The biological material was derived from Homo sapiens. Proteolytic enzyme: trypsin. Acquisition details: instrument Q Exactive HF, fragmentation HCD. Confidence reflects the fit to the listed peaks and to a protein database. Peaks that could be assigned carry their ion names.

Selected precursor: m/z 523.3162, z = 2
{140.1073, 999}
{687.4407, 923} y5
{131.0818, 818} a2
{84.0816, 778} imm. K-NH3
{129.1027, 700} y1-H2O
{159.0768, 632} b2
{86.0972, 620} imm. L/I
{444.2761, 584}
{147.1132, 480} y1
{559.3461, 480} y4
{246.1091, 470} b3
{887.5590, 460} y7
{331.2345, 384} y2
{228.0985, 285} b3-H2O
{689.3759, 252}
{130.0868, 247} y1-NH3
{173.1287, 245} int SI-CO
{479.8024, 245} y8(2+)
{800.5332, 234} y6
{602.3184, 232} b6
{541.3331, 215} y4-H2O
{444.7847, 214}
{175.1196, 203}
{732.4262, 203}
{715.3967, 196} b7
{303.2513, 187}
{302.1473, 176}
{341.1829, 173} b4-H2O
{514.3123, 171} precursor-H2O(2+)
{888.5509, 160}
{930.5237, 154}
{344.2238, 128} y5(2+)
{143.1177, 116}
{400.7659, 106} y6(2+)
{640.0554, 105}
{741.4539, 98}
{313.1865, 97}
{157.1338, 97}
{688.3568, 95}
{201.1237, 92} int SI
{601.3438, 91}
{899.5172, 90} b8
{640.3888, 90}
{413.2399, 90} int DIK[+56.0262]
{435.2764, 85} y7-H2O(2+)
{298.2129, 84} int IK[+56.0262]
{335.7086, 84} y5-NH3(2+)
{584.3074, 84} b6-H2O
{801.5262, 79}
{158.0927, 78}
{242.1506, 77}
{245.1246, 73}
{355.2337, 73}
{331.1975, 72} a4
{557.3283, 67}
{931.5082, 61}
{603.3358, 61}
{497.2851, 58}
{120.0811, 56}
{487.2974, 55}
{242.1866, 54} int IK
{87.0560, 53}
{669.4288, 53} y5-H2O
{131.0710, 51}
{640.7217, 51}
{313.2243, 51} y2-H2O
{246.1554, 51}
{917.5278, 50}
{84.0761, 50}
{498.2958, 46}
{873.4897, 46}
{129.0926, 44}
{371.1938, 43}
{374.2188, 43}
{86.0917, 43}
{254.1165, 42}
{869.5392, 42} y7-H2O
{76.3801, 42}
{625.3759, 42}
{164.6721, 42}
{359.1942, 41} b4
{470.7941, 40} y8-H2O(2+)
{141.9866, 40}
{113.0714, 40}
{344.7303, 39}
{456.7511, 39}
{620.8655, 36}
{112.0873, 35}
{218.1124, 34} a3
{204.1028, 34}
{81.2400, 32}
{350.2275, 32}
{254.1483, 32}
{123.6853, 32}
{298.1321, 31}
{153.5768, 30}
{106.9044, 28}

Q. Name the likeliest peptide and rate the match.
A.
#1 SASIKDIK[+56.0262]K (prob. 0.90)

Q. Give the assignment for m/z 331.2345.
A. The ion y2 gives the peak at m/z 331.2345; it corresponds to the last 2 residues (KK), charge 1+.

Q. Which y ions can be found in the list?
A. y1, y2, y4, y5, y6, y7 and y8.

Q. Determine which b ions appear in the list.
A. b2, b3, b4, b6, b7 and b8.

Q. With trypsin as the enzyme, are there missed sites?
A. Yes; the enzyme missed 1, after K5.